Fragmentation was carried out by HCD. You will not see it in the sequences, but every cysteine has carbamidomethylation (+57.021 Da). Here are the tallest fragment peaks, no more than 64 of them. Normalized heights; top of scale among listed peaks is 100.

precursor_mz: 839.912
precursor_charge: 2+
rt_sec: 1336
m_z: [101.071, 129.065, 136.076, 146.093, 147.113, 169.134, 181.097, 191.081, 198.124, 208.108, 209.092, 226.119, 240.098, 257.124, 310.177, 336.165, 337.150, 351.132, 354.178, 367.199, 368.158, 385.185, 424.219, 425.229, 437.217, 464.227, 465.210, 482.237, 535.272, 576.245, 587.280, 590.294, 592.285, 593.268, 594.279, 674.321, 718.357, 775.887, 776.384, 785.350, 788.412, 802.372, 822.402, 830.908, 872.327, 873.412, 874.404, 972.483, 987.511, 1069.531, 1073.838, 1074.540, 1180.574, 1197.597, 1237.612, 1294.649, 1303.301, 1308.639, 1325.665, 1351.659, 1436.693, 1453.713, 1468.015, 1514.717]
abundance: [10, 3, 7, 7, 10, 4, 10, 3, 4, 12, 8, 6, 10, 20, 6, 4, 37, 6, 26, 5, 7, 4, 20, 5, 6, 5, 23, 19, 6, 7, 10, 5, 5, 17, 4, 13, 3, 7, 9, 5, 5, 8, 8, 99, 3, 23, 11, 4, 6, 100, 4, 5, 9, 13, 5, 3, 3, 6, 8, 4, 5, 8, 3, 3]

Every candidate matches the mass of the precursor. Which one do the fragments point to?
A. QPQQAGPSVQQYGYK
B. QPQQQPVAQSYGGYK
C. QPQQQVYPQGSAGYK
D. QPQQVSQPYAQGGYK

Pick B, QPQQQPVAQSYGGYK. Matched b and y ions stand at 13 for A, 18 for B, 12 for C and 11 for D.

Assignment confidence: confident, 99%
Assigned peaks: 101.071 (a1), 136.076 (imm Y), 147.113 (y1), 198.124 (a2), 208.108 (b2-18), 209.092 (b2-17), 226.119 (b2), 257.124 (int. QQ), 310.177 (y2), 336.165 (b3-18), 337.150 (b3-17), 354.178 (b3), 367.199 (y3), 385.185 (int. QQQ), 424.219 (y4), 464.227 (b4-18), 465.210 (b4-17), 482.237 (b4), 535.272 (y10^2+), 587.280 (y5), 590.294 (y11-18^2+), 592.285 (b5-18), 593.268 (b5-17), 674.321 (y6), 718.357 (y13-18^2+), 775.887 (y14^2+), 776.384 (y14^2+ 13C), 785.350 (y7-17), 788.412 (b7-18), 802.372 (y7), 830.908 (p-18^2+), 873.412 (y8), 972.483 (y9), 987.511 (b9-18), 1069.531 (y10), 1074.540 (b10-18), 1180.574 (y11-17), 1197.597 (y11), 1237.612 (b11-18), 1308.639 (y12-17), 1325.665 (y12), 1351.659 (b13-18), 1436.693 (y13-17), 1453.713 (y13), 1514.717 (b14-18)